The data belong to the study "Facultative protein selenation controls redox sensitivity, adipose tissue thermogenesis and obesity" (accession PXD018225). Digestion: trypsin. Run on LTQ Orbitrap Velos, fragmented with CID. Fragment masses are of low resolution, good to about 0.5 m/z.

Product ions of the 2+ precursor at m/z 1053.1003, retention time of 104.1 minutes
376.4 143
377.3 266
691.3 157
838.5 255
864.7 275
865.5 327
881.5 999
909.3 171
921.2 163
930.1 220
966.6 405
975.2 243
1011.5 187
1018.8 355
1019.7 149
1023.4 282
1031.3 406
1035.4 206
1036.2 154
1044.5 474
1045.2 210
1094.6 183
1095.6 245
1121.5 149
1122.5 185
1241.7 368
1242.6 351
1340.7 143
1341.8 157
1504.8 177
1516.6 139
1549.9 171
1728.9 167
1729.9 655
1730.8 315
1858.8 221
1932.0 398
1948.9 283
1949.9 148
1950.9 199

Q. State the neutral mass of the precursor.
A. A neutral mass of 2104.186 Da follows from (m/z − 1.00728) × 2.

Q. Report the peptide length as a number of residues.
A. It contains 14 residues.

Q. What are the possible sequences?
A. [+229.1629]-FPQYVFGQAFTTLK[+229.1629], very high

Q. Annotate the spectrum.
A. 376.4 y1; 377.3 b1; 691.3 y4; 838.5 y5; 864.7 b5 or y13 2+; 909.3 y6; 1011.5 b6; 1044.5 parent-H2O 2+; 1094.6 y8; 1241.7 y9; 1242.6 y9 iso1; 1340.7 y10; 1728.9 y13; 1729.9 b13; 1730.8 b13 iso1

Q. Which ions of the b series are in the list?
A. b1, b6 and b13.

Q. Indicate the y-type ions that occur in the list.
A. y1, y4, y5, y6, y8, y9, y10 and y13.

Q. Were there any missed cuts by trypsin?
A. Missed sites: 0.